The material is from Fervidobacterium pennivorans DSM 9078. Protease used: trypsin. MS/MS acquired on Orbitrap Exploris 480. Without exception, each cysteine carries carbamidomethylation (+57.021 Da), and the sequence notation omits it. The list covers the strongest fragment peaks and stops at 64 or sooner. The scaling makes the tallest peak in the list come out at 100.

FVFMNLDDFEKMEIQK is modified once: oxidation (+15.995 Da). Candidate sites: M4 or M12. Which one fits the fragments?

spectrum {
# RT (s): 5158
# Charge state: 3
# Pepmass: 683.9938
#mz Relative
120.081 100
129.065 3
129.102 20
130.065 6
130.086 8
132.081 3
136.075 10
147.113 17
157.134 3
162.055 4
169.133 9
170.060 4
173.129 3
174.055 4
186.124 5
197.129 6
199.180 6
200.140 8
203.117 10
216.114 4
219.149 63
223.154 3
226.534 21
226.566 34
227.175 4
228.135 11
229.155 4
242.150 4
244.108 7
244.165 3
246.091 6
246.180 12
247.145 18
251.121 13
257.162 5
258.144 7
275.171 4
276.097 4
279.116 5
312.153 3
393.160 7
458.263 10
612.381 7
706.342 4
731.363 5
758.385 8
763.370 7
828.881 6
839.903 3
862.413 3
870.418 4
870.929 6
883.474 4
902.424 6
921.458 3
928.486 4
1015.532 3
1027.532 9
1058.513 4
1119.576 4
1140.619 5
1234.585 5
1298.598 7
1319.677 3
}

The signal assigned to y11(2+) at 706.342, y12(2+) at 763.370 and y10 at 1298.598 is compatible with M12 and not with M4. The answer is M12, corresponding to FVFMNLDDFEKM[+15.9949]EIQK.

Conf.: 99%
What each peak is:
120.08,imm. F
129.10,y1-H2O
130.09,y1-NH3
147.11,y1
200.14,internal NL-CO
219.15,a2
228.14,internal NL
242.15,internal IQ
246.09,internal MN
247.15,b2
251.12,internal FM-CO
257.16,y2-H2O
258.14,y2-NH3
275.17,y2
279.12,internal FM
393.16,internal FMN
706.34,y11(2+)
731.36,y12-CH4SO(2+)
763.37,y12(2+)
828.88,y13(2+)
870.42,y14-CH4SO(2+)
902.42,y14(2+)
921.46,y7
1298.60,y10